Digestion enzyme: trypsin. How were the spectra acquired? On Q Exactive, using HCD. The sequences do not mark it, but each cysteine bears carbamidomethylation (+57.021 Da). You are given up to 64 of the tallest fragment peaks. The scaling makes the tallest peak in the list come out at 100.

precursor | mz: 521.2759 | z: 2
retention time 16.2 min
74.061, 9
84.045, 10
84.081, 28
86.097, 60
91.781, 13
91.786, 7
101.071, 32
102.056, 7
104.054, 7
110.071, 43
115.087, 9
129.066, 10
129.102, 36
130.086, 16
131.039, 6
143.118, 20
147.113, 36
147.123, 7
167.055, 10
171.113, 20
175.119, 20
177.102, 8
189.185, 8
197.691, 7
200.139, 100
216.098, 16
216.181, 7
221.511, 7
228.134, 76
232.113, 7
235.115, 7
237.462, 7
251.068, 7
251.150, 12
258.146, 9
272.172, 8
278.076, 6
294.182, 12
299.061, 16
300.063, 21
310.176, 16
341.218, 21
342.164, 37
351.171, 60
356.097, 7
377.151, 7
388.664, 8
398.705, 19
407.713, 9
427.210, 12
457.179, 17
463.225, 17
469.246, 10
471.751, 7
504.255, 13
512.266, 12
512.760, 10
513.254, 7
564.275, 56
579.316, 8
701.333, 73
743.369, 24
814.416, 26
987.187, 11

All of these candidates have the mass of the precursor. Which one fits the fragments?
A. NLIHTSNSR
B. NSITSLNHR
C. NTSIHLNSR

A, i.e. NLIHTSNSR.

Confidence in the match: 0.99
Matched peaks: 175.119: y1 +R, 463.225: y4 +SNS, 232.113: y4^2, 564.275: y5 +T, 701.333: y6 +H, 351.171: y6^2, 814.416: y7 +I, 407.713: y7^2, 228.134: b2 +NL, 341.218: b3 +I, 342.164: y6-H2O^2, 398.705: y7-H2O^2, 200.139: a2, 512.266: p-H2O^2, 512.760: p-NH3^2, 251.150: int IH, 74.061: T immonium, 86.097: L/I immonium, 110.071: H immonium